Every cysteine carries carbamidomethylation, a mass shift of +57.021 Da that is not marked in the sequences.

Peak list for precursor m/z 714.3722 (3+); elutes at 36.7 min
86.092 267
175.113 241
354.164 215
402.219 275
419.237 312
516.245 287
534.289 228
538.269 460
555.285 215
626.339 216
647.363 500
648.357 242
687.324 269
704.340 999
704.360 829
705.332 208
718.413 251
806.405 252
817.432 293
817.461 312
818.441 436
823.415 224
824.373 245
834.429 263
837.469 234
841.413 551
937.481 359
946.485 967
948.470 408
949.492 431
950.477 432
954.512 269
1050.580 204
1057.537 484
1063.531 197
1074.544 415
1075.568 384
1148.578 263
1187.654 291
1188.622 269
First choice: QAQNLANTLIQELGNNPFR
Match probability: 99%
Calculated monoisotopic mass: 2140.1025 Da
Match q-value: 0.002
Measured neutral mass: 2140.095 Da
Order not shown by the fragments: Q1-L5, N7-T8, G14-N16, P17-F18
Peaks accounted for:
  704.340 y6
  946.485 y8
  841.413 b8
  1057.537 y9-NH3
  538.269 b5-NH3
  1074.544 y9
  937.481 b9-NH3
  419.237 y3
  817.432 y7
  1187.654 y10
  516.245 y4-NH3
  402.219 y3-NH3
  687.324 y6-NH3
  954.512 b9
  824.373 b8-NH3
  175.113 y1
  823.415 b8-H2O
  626.339 b6
  555.285 b5
  705.332 y6 M+1
  1050.580 b10-NH3

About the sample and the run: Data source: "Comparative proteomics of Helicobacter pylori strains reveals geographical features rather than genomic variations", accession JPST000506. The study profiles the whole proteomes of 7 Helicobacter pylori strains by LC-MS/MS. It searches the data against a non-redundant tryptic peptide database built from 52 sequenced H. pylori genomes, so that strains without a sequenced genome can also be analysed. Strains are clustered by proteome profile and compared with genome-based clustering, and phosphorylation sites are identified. Sample details: organism: Helicobacter pylori. Peptides were generated by digestion with trypsin.